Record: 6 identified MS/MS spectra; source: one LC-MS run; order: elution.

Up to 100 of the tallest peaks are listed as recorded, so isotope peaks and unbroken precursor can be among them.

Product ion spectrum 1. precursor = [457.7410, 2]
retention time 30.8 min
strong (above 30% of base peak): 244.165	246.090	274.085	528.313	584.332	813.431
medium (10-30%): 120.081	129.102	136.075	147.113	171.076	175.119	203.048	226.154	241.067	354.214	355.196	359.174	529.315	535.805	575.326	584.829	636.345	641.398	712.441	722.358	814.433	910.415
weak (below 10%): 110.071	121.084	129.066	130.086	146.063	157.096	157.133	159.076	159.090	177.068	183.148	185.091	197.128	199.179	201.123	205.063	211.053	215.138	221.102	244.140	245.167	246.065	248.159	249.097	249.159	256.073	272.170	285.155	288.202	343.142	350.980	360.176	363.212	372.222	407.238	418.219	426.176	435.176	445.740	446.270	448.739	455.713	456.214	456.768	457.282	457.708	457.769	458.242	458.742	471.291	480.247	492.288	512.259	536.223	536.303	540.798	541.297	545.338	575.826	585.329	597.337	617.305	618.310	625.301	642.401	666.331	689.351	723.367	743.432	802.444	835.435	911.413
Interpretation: [+42.0106]-C[+57.0215]ALGVQPK
Estimated confidence: 99%
Alternatives: none
Formula: C39H67N11O12S
Mass error: -1.8 ppm
Explained intensity: 50%
Neutral mass: 913.467 Da
Residues whose order the peaks leave open: none
Matched peaks: 129.102 (y1-18); 130.086 (y1-17); 147.113 (y1); 157.096 (GV internal); 203.048 (b1); 226.154 (y2-18); 244.165 (y2); 245.167 (y2 isotope); 246.090 (a2); 256.073 (b2-18); 274.085 (b2); 285.155 (GVQ internal); 354.214 (y3-18); 355.196 (y3-17); 359.174 (a3); 360.176 (a3 isotope); 372.222 (y3); 426.176 (b4-18); 448.739 (precursor-18^2); 471.291 (y4); 528.313 (y5); 529.315 (y5 isotope); 641.398 (y6); 642.401 (y6 isotope); 712.441 (y7)

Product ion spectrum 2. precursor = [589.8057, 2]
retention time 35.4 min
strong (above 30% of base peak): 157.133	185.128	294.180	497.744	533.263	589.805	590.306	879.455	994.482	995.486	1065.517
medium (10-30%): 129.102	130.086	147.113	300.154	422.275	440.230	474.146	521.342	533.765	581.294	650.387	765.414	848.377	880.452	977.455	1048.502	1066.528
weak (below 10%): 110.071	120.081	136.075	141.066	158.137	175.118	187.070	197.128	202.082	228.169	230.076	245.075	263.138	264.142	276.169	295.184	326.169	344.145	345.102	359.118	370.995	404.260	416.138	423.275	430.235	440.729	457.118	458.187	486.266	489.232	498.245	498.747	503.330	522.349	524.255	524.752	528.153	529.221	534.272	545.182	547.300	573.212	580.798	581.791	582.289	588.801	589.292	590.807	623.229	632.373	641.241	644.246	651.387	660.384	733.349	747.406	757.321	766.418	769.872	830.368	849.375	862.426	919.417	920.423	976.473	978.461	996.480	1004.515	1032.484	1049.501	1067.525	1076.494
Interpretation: LADNDEVKFK
Estimated confidence: 99%
Alternatives: none
Formula: C52H83N13O18
Mass error: -0.9 ppm
Explained intensity: 88%
Neutral mass: 1177.597 Da
Residues whose order the peaks leave open: none
Matched peaks: 120.081 (Imm-F); 129.102 (y1-18); 130.086 (y1-17); 147.113 (y1); 157.133 (a2); 158.137 (a2 isotope); 185.128 (b2); 187.070 (AD internal); 202.082 (DN-28 internal); 228.169 (VK internal); 230.076 (DN internal); 245.075 (DE internal); 276.169 (y2-18); 294.180 (y2); 295.184 (y2 isotope); 300.154 (b3); 344.145 (DEV internal); 345.102 (DND internal); 359.118 (NDE internal); 416.138 (ADND internal); 422.275 (y3); 423.275 (y3 isotope); 440.230 (y7^2); 440.729 (y7^2 isotope); 458.187 (NDEV internal); 474.146 (DNDE internal); 489.232 (y8-17^2); 497.744 (y8^2); 498.245 (y8^2 isotope); 498.747 (y8^2 2nd isotope); 503.330 (y4-18); 521.342 (y4); 522.349 (y4 isotope); 524.255 (y9-18^2); 524.752 (y9-18^2 isotope); 529.221 (b5); 533.263 (y9^2); 533.765 (y9^2 isotope); 534.272 (y9^2 2nd isotope); 580.798 (precursor-18^2); 581.294 (precursor-17^2); 581.791 (precursor-17^2 isotope); 582.289 (precursor-17^2 2nd isotope); 589.805 (precursor^2); 590.306 (precursor^2 isotope); 590.807 (precursor^2 2nd isotope); 632.373 (y5-18); 641.241 (b6-17); 650.387 (y5); 651.387 (y5 isotope); 747.406 (y6-18); 765.414 (y6); 766.418 (y6 isotope); 862.426 (y7-17); 879.455 (y7); 880.452 (y7 isotope); 976.473 (y8-18); 977.455 (y8-17); 978.461 (y8-17 isotope); 994.482 (y8); 995.486 (y8 isotope); 996.480 (y8 2nd isotope); 1065.517 (y9); 1066.528 (y9 isotope); 1067.525 (y9 2nd isotope)

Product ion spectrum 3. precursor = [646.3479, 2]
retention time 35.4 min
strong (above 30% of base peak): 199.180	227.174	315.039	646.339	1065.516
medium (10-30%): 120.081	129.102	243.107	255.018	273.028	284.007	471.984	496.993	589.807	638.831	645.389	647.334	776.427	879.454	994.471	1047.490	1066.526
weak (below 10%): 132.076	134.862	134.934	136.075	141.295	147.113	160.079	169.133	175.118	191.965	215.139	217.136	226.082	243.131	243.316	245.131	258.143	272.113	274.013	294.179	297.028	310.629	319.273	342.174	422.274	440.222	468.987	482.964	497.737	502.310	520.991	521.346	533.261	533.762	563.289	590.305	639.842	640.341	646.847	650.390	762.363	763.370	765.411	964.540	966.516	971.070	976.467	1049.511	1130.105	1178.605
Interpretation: ILADNDEVKFK
Estimated confidence: 99%
Alternatives: none
Formula: C58H94N14O19
Mass error: -0.6 ppm
Explained intensity: 42%
Neutral mass: 1290.681 Da
Residues whose order the peaks leave open: none
Matched peaks: 120.081 (Imm-F); 129.102 (y1-18); 147.113 (y1); 199.180 (a2); 227.174 (b2); 294.179 (y2); 422.274 (y3); 497.737 (y8^2); 521.346 (y4); 533.261 (y9^2); 533.762 (y9^2 isotope); 589.807 (y10^2); 590.305 (y10^2 isotope); 650.390 (y5); 765.411 (y6); 879.454 (y7); 976.467 (y8-18); 994.471 (y8); 1047.490 (y9-18); 1065.516 (y9); 1066.526 (y9 isotope); 1178.605 (y10)

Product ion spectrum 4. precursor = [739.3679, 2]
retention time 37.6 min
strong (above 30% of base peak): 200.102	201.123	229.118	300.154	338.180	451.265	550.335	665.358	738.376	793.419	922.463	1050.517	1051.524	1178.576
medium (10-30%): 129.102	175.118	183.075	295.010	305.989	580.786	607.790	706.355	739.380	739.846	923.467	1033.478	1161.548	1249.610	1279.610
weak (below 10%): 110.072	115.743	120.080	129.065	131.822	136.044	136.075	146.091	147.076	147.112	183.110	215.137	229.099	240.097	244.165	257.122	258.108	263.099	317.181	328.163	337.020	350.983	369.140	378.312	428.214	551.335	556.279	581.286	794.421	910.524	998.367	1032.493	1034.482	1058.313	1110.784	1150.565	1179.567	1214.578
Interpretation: N[+0.9840]LAQQEQDVLYR
Estimated confidence: 99%
Alternatives: none
Formula: C63H100N18O23
Mass error: +0.3 ppm
Explained intensity: 69%
Neutral mass: 1476.721 Da
Residues whose order the peaks leave open: N1-L2
Matched peaks: 136.075 (Imm-Y); 175.118 (y1); 200.102 (AQ internal); 201.123 (a2); 229.118 (b2); 240.097 (QE-18 internal); 257.122 (QQ internal); 258.108 (QE internal); 300.154 (b3); 328.163 (AQQ internal); 338.180 (y2); 428.214 (b4); 451.265 (y3); 550.335 (y4); 551.335 (y4 isotope); 580.786 (y9-18^2); 581.286 (y9-18^2 isotope); 665.358 (y5); 793.419 (y6); 794.421 (y6 isotope); 922.463 (y7); 923.467 (y7 isotope); 1050.517 (y8); 1051.524 (y8 isotope); 1161.548 (y9-17); 1178.576 (y9); 1249.610 (y10)

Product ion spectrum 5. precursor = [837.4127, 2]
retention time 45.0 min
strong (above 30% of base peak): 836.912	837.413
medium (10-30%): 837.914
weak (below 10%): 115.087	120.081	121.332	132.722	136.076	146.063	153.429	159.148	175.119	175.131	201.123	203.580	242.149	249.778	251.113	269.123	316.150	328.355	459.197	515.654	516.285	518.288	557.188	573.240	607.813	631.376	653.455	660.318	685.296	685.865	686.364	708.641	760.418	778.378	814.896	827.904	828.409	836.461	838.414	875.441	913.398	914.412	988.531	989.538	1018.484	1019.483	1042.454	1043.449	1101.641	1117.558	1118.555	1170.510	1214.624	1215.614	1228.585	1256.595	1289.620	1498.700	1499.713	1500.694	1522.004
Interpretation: [+43.0058]-MERPELDELTLER
Estimated confidence: 99%
Alternatives: none
Formula: C69H116N20O26S
Mass error: +1.1 ppm
Explained intensity: 60%
Neutral mass: 1672.811 Da
Residues whose order the peaks leave open: M1-E2, T10-E12
Matched peaks: 175.119 (y1); 518.288 (y4); 607.813 (y10^2); 631.376 (y5); 685.865 (y11^2); 686.364 (y11^2 isotope); 760.418 (y6); 837.413 (precursor^2); 837.914 (precursor^2 isotope); 838.414 (precursor^2 2nd isotope); 875.441 (y7); 988.531 (y8); 989.538 (y8 isotope); 1117.558 (y9); 1118.555 (y9 isotope); 1214.624 (y10); 1499.713 (b12)

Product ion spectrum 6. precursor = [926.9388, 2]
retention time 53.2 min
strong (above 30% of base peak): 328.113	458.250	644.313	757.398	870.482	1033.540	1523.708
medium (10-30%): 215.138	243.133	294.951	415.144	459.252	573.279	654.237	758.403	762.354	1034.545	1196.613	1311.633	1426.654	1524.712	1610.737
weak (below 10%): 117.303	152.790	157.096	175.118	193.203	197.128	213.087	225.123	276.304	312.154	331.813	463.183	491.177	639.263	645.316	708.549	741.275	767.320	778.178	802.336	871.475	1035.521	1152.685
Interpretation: Q[+0.9840]LSPDDYYILADPWR
Estimated confidence: 99%
Alternatives: none
Formula: C86H121N19O27
Mass error: -2.6 ppm
Explained intensity: 91%
Neutral mass: 1851.863 Da
Residues whose order the peaks leave open: Q1-L2, P13-W14
Matched peaks: 175.118 (y1); 213.087 (PD internal); 215.138 (a2); 225.123 (b2-18); 243.133 (b2); 312.154 (b3-18); 328.113 (PDD internal); 415.144 (SPDD internal); 458.250 (y3); 459.252 (y3 isotope); 491.177 (PDDY internal); 573.279 (y4); 639.263 (b6-18); 644.313 (y5); 645.316 (y5 isotope); 654.237 (PDDYY internal); 757.398 (y6); 758.403 (y6 isotope); 762.354 (y12^2); 767.320 (PDDYYI internal); 870.482 (y7); 1033.540 (y8); 1034.545 (y8 isotope); 1196.613 (y9); 1311.633 (y10); 1426.654 (y11); 1523.708 (y12); 1524.712 (y12 isotope); 1610.737 (y13)

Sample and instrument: The sample was sourced from Homo sapiens. For these spectra the fragmentation method was HCD.